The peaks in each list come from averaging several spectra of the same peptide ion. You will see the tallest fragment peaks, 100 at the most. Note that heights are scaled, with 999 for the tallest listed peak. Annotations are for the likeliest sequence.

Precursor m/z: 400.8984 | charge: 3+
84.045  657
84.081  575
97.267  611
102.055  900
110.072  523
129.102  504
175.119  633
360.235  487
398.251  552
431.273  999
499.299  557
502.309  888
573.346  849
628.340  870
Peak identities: 360.24: y3; 431.27: y4; 502.31: y5; 573.35: y6; 398.25: b3; 499.30: b4; 628.34: b5; 129.10: y1-H2O; 84.05: immonium E-H2O; 84.08: immonium K-NH3; 102.06: immonium E
Putative IDs: {"RIQTEAAAGRK": "almost certain"}
Mods: none
Bond coverage: 6 of 10

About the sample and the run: Species: Escherichia coli. How were the ions fragmented? By HCD.